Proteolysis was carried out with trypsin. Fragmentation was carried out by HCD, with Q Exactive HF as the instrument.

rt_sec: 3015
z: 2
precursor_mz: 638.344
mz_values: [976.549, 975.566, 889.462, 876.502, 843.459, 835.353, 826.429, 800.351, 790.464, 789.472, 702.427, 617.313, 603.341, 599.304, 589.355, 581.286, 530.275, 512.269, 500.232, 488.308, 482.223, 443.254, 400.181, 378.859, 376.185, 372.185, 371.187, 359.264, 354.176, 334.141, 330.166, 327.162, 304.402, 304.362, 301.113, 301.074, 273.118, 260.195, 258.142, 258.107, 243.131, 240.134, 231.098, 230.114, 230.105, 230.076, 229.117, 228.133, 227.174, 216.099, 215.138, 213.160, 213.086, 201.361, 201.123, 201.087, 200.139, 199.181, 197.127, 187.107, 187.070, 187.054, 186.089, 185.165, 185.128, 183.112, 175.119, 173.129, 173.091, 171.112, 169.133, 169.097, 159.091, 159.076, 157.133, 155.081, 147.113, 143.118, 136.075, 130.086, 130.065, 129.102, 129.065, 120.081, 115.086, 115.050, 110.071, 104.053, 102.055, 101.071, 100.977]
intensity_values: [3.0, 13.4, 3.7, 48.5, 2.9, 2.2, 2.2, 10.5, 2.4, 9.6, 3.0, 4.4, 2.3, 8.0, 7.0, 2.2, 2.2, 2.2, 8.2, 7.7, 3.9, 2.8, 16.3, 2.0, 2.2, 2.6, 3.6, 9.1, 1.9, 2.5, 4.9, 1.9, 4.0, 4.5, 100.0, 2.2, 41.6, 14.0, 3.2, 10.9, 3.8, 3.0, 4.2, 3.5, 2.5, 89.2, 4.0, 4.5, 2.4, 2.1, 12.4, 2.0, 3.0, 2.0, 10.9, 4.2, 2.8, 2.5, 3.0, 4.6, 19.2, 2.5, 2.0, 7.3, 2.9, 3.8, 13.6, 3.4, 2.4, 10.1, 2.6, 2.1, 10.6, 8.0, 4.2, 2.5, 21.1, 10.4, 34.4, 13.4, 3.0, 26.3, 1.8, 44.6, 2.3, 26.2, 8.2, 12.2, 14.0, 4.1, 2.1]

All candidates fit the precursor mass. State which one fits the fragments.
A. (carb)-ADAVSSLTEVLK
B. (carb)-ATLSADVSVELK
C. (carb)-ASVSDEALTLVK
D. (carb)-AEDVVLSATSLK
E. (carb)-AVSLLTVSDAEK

Candidate A: (carb)-ADAVSSLTEVLK. b and y ion matches: 13 for A, 5 for B, 3 for C, 3 for D and 2 for E.

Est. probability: 90%
Assigned peaks: 102.055 (imm(E)) | 115.050 (b1) | 129.102 (y1-H2O) | 130.086 (y1-NH3) | 143.118 (internal AV-CO) | 147.113 (y1) | 159.076 (internal DA-CO) | 169.097 (internal VS-H2O) | 171.112 (internal AV) | 173.129 (internal SL-CO) | 183.112 (internal SL-H2O) | 185.165 (internal VL-CO) | 187.070 (internal DA) | 187.107 (internal VS) | 197.127 (internal LT-H2O) | 201.123 (internal SL) | 213.086 (internal TE-H2O) | 213.160 (internal VL) | 215.138 (internal LT) | 229.117 (internal EV) | 230.076 (b2) | 231.098 (internal TE) | 240.134 (internal AVS-H2O) | 258.142 (internal AVS) | 260.195 (y2) | 273.118 (a3) | 301.113 (b3) | 330.166 (internal TEV) | 359.264 (y3) | 372.185 (a4) | 400.181 (b4) | 488.308 (y4) | 589.355 (y5) | 702.427 (y6) | 789.472 (y7) | 876.502 (y8) | 975.566 (y9)